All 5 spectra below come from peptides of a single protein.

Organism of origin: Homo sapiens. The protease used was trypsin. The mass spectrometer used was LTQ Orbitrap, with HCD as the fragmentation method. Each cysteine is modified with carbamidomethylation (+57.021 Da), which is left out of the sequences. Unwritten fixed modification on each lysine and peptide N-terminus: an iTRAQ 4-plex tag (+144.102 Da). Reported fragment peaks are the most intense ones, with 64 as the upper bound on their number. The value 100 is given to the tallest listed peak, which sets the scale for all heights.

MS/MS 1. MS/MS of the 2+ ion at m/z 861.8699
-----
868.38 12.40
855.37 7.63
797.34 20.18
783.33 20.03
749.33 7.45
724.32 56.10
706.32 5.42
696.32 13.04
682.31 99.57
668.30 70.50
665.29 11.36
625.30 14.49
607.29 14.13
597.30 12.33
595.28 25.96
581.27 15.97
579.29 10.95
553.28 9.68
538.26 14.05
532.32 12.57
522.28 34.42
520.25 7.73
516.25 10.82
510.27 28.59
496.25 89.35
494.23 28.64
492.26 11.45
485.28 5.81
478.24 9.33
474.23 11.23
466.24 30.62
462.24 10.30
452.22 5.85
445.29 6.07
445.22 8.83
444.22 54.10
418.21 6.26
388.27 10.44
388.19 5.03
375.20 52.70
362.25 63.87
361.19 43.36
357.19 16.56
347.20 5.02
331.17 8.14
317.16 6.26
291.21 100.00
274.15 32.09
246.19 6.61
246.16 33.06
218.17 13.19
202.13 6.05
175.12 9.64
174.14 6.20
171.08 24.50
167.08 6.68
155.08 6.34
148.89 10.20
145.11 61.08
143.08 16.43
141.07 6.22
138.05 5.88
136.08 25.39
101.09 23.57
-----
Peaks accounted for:
291.21	y1
362.25	y2
522.28	y3
682.31	y4
797.34	y5
868.38	y6
274.15	b1
375.20	b2
538.26	b3
595.28	b4
724.32	b5
855.37	b6
665.29	y4-NH3
357.19	b2-H2O
520.25	b3-H2O
706.32	b5-H2O
246.16	a1
347.20	a2
510.27	a3
136.08	imm. Y
145.11	whole tag
First choice: ETYGEMADCCAK [near certain, 99%]

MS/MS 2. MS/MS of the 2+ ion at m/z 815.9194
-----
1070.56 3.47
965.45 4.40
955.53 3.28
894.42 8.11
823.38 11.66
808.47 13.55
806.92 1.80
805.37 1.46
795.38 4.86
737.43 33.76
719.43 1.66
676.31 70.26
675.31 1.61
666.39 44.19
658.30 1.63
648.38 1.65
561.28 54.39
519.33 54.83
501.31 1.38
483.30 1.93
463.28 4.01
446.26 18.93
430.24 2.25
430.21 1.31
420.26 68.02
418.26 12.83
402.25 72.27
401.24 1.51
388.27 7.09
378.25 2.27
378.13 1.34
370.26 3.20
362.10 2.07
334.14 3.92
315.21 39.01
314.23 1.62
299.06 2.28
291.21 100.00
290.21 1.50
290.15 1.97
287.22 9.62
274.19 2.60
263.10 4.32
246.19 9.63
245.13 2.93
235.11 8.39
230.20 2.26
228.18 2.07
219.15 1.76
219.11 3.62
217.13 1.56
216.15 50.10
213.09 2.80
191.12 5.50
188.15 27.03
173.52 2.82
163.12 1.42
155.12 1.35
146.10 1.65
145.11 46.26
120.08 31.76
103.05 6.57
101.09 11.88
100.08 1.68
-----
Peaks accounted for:
291.21	y1
420.26	y2
519.33	y3
666.39	y4
737.43	y5
808.47	y6
955.53	y7
1070.56	y8
216.15	b1
315.21	b2
446.26	b3
561.28	b4
676.31	b5
823.38	b6
894.42	b7
965.45	b8
274.19	y1-NH3
402.25	y2-H2O
501.31	y3-H2O
648.38	y4-H2O
719.43	y5-H2O
658.30	b5-H2O
805.37	b6-H2O
188.15	a1
287.22	a2
418.26	a3
795.38	a6
806.92	precursor-H2O++
191.12	internal-FA-CO
219.11	internal-FA
235.11	internal-DF-CO
263.10	internal-DF
290.15	internal-FAA
334.14	internal-DFA
362.10	internal-MDD
378.13	internal-DDF
120.08	imm. F
145.11	whole tag
First choice: AVMDDFAAFVEK [near certain, 99%]

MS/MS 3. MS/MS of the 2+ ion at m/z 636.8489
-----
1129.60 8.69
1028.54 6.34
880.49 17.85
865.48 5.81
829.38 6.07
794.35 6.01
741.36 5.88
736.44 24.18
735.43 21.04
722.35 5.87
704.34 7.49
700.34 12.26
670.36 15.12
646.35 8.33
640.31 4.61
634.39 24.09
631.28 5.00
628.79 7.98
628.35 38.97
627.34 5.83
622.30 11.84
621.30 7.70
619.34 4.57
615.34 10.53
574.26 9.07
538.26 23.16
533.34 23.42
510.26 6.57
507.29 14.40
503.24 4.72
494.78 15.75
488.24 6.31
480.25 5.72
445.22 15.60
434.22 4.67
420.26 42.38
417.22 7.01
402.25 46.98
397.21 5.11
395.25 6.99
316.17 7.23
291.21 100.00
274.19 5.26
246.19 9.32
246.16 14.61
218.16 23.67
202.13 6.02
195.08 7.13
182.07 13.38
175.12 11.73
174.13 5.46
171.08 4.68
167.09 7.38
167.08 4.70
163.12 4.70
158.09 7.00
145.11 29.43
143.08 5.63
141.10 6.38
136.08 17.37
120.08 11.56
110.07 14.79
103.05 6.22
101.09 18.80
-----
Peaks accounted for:
291.21	y1
420.26	y2
533.34	y3
634.39	y4
735.43	y5
246.16	b1
538.26	b3
274.19	y1-NH3
402.25	y2-H2O
621.30	b4-H2O
722.35	b5-H2O
218.16	a1
510.26	a3
136.08	imm. Y
145.11	whole tag
First choice: TYETTLEK [near certain, 99%]

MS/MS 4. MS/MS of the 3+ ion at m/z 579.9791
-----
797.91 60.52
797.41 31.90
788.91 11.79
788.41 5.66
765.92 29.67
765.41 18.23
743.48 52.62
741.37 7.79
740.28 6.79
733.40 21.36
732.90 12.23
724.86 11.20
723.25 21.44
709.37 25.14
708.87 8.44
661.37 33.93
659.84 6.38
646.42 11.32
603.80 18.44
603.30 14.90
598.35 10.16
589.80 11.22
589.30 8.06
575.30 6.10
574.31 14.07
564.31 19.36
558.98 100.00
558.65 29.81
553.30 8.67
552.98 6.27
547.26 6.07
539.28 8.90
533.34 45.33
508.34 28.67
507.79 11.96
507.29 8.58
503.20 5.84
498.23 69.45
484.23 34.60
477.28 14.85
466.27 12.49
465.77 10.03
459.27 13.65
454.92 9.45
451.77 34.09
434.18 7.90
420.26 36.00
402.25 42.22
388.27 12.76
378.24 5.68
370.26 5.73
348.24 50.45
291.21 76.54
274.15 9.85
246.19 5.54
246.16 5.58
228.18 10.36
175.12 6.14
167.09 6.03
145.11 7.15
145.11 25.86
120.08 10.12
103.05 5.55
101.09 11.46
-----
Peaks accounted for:
291.21	y1
420.26	y2
533.34	y3
646.42	y4
743.48	y5
508.34	y6++
732.90	y9++
274.15	b1
434.18	b2
723.25	b4
498.23	b5++
603.30	b7++
659.84	b8++
402.25	y2-H2O
246.16	a1
574.31	precursor-NH3+++
145.11	whole tag
603.80	b7++ 13C
733.40	y9++ 13C
First choice: ECCEKPLLEK [near certain, 99%]

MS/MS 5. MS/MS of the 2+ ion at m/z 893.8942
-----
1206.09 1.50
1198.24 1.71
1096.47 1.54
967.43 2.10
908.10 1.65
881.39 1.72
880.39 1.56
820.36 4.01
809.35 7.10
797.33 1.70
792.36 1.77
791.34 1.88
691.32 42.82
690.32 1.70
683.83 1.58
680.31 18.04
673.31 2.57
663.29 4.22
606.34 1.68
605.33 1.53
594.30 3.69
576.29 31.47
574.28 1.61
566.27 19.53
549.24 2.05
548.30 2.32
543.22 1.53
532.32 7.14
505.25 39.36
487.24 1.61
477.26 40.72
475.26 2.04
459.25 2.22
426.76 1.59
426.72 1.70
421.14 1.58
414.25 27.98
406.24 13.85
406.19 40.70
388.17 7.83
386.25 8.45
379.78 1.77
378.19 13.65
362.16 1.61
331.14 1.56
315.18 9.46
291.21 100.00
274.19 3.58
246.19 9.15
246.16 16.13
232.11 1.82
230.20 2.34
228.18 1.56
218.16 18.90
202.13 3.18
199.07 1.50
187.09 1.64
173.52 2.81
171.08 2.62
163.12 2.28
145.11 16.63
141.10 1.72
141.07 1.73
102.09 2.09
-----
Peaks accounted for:
291.21	y1
406.24	y2
566.27	y3
680.31	y4
809.35	y5
880.39	y6
967.43	y7
1096.47	y8
246.16	b1
406.19	b2
505.25	b3
576.29	b4
691.32	b5
820.36	b6
274.19	y1-NH3
549.24	y3-NH3
663.29	y4-NH3
791.34	y5-H2O
388.17	b2-H2O
487.24	b3-H2O
673.31	b5-H2O
218.16	a1
378.19	a2
477.26	a3
548.30	a4
792.36	a6
331.14	internal-CVA
145.11	whole tag
881.39	y6 13C
First choice: TCVADESAENCDK [near certain, 99%]

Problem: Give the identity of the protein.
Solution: Albumin (ALB, P02768).

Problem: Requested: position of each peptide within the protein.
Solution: TCVADESAENCDK (76-88), ETYGEMADCCAK (106-117), ECCEKPLLEK (301-310), TYETTLEK (376-383), AVMDDFAAFVEK (570-581).

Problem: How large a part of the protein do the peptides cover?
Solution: The peptides include 55 of the 609 residues of the protein (9%).